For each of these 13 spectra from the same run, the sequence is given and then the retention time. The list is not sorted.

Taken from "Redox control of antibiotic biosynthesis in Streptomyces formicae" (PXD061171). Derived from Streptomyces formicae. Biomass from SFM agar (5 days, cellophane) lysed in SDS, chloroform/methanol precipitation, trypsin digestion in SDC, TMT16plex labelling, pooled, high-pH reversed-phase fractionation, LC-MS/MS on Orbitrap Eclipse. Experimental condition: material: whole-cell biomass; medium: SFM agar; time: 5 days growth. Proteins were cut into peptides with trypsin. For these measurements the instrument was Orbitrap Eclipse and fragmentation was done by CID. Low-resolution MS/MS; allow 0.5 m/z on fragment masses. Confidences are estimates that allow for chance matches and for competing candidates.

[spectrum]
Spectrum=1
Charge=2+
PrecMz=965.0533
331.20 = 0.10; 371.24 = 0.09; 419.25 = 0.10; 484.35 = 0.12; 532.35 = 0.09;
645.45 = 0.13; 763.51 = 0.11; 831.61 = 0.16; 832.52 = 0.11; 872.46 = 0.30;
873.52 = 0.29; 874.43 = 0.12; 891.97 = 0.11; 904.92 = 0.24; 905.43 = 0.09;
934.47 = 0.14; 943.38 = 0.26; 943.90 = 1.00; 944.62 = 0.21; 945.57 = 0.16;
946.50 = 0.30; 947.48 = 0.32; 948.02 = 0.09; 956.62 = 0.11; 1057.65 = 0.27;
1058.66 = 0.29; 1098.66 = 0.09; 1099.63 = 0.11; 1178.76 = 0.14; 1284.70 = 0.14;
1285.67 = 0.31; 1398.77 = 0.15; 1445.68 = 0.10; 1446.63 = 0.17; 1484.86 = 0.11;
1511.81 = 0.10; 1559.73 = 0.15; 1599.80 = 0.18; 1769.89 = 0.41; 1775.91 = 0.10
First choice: (+304.21)-NLLGELLPTLDDVGR (99%)
Assignments:
  331.20 y3
  419.25 b1
  484.35 y9-H2O++
  532.35 b2
  645.45 b3
  831.61 b5
  832.52 b5 13C
  872.46 y8
  944.62 b6
  945.57 b6 13C
  1057.65 b7
  1098.66 y10
  1284.70 y12
RT (min): 105.9

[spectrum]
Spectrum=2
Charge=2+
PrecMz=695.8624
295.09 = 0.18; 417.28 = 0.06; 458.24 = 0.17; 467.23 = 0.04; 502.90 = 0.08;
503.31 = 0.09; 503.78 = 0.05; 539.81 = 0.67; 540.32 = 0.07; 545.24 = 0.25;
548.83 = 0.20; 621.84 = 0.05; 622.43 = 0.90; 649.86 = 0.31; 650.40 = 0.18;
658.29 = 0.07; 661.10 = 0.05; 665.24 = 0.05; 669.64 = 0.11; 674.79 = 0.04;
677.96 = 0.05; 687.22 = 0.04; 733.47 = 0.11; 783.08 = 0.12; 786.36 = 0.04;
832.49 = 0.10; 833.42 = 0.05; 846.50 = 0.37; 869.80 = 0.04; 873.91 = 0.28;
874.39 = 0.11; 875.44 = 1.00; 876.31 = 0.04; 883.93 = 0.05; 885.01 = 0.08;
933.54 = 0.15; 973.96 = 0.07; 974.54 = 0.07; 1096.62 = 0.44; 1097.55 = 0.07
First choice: (+304.21)-QTAGAISYFE (99%)
Assignments:
  295.09 y2
  458.24 y3
  545.24 y4
  658.29 y5
  733.47 b5
  786.36 y7
  846.50 b6
  933.54 b7
  1096.62 b8
  1097.55 b8 13C
RT (min): 75.9

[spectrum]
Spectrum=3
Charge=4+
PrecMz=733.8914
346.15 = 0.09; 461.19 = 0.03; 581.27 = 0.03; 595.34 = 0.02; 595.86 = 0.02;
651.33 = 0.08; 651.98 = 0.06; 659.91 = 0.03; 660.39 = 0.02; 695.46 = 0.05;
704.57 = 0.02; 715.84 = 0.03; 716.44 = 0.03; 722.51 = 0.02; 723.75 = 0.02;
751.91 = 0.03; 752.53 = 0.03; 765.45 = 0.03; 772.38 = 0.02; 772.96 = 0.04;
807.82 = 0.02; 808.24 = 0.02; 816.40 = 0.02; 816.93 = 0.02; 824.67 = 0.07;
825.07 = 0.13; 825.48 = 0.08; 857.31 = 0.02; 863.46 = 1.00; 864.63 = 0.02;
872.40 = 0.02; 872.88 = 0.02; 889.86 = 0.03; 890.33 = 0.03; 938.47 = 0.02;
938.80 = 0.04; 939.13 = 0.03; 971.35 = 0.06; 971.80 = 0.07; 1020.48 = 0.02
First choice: (+304.21)-YLPSPLDVEAIEGHDVK(+304.21)DPET (99%)
Assignments:
  346.15 y3
  461.19 y4
  581.27 b2
  695.46 b10++
  715.84 y10++
  751.91 b11++
  765.45 b4
  772.38 y11++
  825.07 b17+++
  863.46 b18+++ or y13-H2O++
  872.40 y13++
RT (min): 86.2

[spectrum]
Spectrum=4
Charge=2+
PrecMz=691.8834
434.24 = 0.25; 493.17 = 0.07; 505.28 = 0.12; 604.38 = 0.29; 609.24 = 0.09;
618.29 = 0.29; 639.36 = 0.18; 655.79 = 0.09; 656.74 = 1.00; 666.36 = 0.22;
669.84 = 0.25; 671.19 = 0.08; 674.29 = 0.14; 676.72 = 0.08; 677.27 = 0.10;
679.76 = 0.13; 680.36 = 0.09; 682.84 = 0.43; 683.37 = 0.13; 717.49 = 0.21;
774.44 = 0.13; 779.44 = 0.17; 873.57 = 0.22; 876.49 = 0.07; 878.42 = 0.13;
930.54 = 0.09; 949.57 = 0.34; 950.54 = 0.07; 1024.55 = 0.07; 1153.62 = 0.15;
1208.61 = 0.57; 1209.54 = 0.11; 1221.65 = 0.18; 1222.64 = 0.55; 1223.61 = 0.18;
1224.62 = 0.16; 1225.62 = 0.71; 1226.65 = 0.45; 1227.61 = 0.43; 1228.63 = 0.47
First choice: (+304.21)-EAVLGVGYDR (99%)
Assignments:
  434.24 b1
  493.17 y4-NH3
  505.28 b2
  604.38 b3
  609.24 y5
  666.36 y6
  682.84 prec-H2O++
  717.49 b4
  774.44 b5
  779.44 y7
  873.57 b6
  878.42 y8
  930.54 b7
  949.57 y9
  950.54 y9 13C
  1208.61 b9
  1209.54 b9 13C
RT (min): 62.9

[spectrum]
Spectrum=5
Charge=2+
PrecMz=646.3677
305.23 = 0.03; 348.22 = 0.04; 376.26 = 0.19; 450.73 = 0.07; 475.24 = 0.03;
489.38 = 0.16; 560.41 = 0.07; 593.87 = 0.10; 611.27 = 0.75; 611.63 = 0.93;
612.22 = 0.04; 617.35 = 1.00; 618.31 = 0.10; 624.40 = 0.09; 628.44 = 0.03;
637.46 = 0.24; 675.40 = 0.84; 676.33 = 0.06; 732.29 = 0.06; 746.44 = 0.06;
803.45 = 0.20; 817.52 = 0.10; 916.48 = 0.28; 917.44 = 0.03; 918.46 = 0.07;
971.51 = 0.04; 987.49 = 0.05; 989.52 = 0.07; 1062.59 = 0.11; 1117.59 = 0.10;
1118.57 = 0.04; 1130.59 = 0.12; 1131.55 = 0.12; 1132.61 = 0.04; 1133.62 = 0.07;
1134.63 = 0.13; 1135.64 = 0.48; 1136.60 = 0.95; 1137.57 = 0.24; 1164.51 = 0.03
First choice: (+304.21)-AIADAATAQR (99%)
Assignments:
  348.22 a1
  376.26 b1
  475.24 y4
  489.38 b2
  560.41 b3
  617.35 y6
  618.31 y6 13C
  637.46 prec-H2O++
  675.40 b4
  676.33 b4 13C
  732.29 y7
  746.44 b5
  803.45 y8
  817.52 b6
  916.48 y9
  917.44 y9 13C
  918.46 b7
  971.51 b8-H2O
  989.52 b8
  1117.59 b9
  1118.57 b9 13C
RT (min): 46.2

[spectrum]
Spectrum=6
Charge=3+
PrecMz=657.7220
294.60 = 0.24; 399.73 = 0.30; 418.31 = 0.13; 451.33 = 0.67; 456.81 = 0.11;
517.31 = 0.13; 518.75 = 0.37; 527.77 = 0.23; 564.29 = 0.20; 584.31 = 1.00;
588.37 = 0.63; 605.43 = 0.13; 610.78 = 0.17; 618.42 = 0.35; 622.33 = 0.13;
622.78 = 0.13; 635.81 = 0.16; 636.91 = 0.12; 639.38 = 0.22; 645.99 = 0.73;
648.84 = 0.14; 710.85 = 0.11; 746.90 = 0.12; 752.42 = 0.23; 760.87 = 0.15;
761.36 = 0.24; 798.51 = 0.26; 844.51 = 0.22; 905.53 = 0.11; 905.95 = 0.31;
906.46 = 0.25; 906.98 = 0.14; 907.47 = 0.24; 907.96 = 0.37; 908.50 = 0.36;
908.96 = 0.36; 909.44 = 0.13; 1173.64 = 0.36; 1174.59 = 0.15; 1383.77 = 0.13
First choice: (+304.21)-LVTPESGANPLHK(+304.21) (99%)
Assignments:
  294.60 y2++
  399.73 y4++
  418.31 b1
  451.33 y1
  456.81 y5++
  517.31 b2
  518.75 y12+++
  564.29 y8++
  588.37 y2
  618.42 b3
  635.81 b10++
  761.36 b12++
  798.51 y4
  844.51 b5
  1173.64 b9
  1174.59 b9 13C
  1383.77 b11
RT (min): 65.0

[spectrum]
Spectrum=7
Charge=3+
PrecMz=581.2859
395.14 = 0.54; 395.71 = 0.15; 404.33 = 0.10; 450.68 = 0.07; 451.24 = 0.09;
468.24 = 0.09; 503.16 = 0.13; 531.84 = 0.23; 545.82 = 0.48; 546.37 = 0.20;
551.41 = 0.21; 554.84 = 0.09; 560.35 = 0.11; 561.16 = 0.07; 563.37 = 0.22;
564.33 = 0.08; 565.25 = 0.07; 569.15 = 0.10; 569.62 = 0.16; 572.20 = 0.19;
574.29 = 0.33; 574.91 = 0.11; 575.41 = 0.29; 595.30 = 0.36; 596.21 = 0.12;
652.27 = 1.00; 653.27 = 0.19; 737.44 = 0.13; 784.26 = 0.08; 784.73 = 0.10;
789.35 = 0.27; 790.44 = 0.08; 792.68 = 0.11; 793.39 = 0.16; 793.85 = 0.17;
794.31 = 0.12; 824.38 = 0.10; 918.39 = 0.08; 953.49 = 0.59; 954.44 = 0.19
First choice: (+304.21)-VFWSEHGPC(+57.02)YR (99%)
Assignments:
  395.14 y6++
  404.33 b1
  450.68 y7-H2O++
  468.24 b5-H2O++
  503.16 y8++
  545.82 b6++
  551.41 b2
  574.29 b7++
  595.30 y4
  652.27 y5
  653.27 y5 13C
  737.44 b3
  784.26 b10++
  789.35 y6
  790.44 y6 13C
  824.38 b4
  918.39 y7
  953.49 b5
  954.44 b5 13C
RT (min): 67.6

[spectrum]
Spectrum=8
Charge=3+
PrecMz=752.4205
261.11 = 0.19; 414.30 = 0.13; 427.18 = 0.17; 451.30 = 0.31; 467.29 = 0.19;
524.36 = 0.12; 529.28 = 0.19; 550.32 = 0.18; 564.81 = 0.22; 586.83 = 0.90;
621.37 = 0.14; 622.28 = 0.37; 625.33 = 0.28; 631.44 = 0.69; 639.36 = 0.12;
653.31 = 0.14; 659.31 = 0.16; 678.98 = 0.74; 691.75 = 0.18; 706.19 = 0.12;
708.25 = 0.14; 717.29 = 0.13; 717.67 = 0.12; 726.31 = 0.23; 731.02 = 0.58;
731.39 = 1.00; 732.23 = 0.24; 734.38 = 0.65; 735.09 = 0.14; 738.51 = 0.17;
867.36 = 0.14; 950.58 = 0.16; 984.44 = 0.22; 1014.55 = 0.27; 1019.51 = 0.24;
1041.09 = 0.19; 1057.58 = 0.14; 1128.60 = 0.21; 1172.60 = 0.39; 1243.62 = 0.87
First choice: (+304.21)-LVNPVDDALM(+15.99)EITHVLR (99%)
Assignments:
  414.30 b5++
  524.36 y4
  564.81 b8++ or y9++
  621.37 b9++
  625.33 y5
  631.44 b3
  738.51 y6
  867.36 y7
  984.44 b15++
  1014.55 y8
  1041.09 b16++
  1057.58 b7
  1128.60 b8
RT (min): 110.3

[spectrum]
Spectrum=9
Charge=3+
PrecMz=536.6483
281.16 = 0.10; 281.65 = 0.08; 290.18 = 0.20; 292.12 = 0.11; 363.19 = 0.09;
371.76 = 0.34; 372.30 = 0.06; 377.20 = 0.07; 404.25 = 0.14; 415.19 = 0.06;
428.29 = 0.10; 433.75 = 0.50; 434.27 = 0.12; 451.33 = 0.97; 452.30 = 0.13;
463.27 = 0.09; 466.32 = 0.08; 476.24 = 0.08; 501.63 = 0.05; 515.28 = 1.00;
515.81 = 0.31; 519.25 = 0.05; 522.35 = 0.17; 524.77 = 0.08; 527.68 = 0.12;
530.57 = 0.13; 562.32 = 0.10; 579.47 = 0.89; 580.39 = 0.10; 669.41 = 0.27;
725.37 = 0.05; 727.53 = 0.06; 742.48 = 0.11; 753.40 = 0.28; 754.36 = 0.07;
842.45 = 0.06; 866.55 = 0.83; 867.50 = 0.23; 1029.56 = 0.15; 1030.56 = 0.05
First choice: (+304.21)-ATFELYQK(+304.21) (99%)
Assignments:
  290.18 y2++
  371.76 y3++
  377.20 b4++
  428.29 y4++
  433.75 b5++
  451.33 y1
  452.30 y1 13C
  515.28 b6++
  562.32 y2-NH3
  579.47 y2 or b7++
  742.48 y3
  753.40 b4
  754.36 b4 13C
  866.55 b5
  867.50 b5 13C
  1029.56 b6
  1030.56 b6 13C
RT (min): 72.4

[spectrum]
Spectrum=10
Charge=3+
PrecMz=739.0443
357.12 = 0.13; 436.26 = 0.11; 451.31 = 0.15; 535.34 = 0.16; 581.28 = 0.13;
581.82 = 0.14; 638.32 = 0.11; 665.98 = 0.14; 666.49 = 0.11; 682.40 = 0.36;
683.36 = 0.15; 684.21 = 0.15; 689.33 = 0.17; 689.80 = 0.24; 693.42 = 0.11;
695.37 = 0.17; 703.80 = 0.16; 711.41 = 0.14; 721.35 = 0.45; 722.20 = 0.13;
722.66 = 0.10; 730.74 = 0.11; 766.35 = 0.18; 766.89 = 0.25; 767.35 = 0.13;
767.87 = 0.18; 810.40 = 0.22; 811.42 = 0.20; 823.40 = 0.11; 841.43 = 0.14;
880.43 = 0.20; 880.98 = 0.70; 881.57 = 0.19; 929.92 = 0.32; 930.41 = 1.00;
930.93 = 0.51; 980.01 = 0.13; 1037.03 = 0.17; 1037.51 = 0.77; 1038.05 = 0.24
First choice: AADVVDLAEVAHDVQFVNFR (99%)
Assignments:
  357.12 b4
  436.26 y3
  535.34 y4
  666.49 y11++ or b7-H2O
  682.40 y5
  683.36 y5 13C
  684.21 b7
  703.80 b14++
  730.74 y12++
  766.35 y13++
  810.40 y6
  823.40 y14++
  880.43 y15++
  930.41 y16++
  980.01 y17++
  1037.51 y18++
RT (min): 94.5

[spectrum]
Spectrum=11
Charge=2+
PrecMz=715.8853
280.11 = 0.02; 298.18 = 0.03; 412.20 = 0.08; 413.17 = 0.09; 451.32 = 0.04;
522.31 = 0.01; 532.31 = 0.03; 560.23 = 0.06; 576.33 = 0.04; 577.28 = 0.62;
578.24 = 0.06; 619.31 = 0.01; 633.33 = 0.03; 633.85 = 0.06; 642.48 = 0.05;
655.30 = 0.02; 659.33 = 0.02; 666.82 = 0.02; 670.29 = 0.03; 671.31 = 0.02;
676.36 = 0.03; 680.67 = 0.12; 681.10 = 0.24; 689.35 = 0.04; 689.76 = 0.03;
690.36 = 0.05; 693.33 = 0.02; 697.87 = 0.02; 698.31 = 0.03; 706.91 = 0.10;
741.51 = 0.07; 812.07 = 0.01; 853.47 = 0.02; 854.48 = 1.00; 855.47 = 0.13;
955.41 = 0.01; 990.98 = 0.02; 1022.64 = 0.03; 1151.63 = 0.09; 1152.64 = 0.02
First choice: (+304.21)-AFFALPAENF (99%)
Assignments:
  280.11 y2
  560.23 y5-NH3
  577.28 y5
  578.24 y5 13C
  642.48 a3
  670.29 b3
  671.31 b3 13C
  690.36 y6
  706.91 prec-H2O++
  741.51 b4
  854.48 b5
  855.47 b5 13C
  1022.64 b7
  1151.63 b8
  1152.64 b8 13C
RT (min): 103.4

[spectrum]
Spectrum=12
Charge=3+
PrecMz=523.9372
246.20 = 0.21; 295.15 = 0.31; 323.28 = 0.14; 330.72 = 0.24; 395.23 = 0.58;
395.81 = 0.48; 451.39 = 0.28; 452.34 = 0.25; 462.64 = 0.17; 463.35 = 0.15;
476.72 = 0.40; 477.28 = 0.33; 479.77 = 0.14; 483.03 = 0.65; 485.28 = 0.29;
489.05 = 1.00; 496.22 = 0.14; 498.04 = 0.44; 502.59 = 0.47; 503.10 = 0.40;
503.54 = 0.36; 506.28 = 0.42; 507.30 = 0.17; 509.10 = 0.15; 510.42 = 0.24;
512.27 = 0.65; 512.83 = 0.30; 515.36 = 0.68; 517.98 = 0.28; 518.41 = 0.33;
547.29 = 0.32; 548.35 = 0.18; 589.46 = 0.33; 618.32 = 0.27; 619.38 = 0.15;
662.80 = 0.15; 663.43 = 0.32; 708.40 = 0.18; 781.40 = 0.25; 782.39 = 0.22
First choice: (+304.21)-FHAEYATAEAR (99%)
Assignments:
  246.20 y2
  295.15 b2++
  330.72 b3++
  395.23 b4++
  476.72 b5++
  512.27 b6++
  517.98 prec-H2O+++
  547.29 y5
  589.46 b2 or b8-H2O++
  618.32 y6
  662.80 b9++
  781.40 y7
RT (min): 48.8

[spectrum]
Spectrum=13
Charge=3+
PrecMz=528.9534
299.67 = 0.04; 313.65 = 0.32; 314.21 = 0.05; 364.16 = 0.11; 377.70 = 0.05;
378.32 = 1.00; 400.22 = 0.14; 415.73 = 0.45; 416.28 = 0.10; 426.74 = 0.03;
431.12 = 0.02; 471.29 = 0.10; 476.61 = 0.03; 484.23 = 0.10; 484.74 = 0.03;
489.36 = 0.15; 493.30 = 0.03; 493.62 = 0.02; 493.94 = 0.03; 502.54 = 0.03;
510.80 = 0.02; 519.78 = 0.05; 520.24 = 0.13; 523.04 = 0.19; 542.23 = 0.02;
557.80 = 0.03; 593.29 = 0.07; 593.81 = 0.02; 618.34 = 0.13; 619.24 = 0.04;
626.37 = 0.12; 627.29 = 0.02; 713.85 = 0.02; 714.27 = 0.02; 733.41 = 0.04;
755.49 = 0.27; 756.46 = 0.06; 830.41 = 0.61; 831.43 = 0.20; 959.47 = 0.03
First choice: (+304.21)-LAHEPDFAPGAR (99%)
Assignments:
  313.65 b3++
  378.32 b4++
  400.22 y4
  415.73 y8++
  426.74 b5++
  471.29 y5
  484.23 b6++
  489.36 b2
  523.04 prec-H2O+++
  557.80 b7++
  593.29 b8++
  618.34 y6
  619.24 y6 13C
  626.37 b3
  627.29 b3 13C
  733.41 y7
  755.49 b4
  756.46 b4 13C
  830.41 y8
  831.43 y8 13C
  959.47 y9
RT (min): 56.3